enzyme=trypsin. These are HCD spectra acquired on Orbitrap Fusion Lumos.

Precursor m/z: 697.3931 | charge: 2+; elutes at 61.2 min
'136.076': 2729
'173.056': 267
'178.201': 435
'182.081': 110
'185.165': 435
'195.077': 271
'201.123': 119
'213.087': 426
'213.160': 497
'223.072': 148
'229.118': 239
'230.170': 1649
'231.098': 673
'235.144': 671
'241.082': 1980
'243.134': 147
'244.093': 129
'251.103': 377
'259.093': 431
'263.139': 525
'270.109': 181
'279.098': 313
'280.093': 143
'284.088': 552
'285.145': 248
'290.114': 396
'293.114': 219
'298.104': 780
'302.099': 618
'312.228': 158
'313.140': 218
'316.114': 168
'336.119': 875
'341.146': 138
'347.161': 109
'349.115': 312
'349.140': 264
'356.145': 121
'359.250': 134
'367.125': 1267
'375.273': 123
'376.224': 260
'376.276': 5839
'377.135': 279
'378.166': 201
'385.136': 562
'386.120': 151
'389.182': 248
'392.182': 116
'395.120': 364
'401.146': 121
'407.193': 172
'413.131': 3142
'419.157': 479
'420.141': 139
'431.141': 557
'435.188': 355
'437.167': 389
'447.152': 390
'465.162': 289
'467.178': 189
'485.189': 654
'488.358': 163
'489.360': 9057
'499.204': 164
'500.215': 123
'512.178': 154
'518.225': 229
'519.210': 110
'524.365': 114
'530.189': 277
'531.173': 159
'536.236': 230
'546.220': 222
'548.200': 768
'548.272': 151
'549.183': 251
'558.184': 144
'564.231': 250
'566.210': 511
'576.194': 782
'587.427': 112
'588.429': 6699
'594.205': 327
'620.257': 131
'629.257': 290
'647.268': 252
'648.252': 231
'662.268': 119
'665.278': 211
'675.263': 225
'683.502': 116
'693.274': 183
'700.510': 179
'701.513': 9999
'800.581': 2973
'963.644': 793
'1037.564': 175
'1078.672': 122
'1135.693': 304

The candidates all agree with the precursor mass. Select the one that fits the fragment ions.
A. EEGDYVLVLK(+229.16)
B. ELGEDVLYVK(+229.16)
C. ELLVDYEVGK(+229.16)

The answer is EEGDYVLVLK(+229.16), option A. b and y ions with a match: 13 for A, 2 for B and 2 for C.

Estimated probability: 99%
Fragment assignments: 376.276 = y1; 489.360 = y2; 588.429 = y3; 701.513 = y4; 800.581 = y5; 963.644 = y6; 1078.672 = y7; 1135.693 = y8; 259.093 = b2; 316.114 = b3; 431.141 = b4; 594.205 = b5; 693.274 = b6; 359.250 = y1-NH3; 683.502 = y4-H2O; 241.082 = b2-H2O; 298.104 = b3-H2O; 413.131 = b4-H2O; 576.194 = b5-H2O; 675.263 = b6-H2O; 231.098 = a2; 566.210 = a5; 665.278 = a6; 173.056 = int. GD; 185.165 = int. VL-CO; 213.160 = int. VL; 235.144 = int. YV-CO; 251.103 = int. DY-CO; 263.139 = int. YV; 279.098 = int. DY; 284.088 = int. EGD-H2O; 302.099 = int. EGD; 312.228 = int. VLV; 336.119 = int. GDY; 376.224 = int. YVL; 378.166 = int. DYV; 435.188 = int. GDYV; 465.162 = int. EGDY; 136.076 = immonium Y; 230.170 = cleaved tag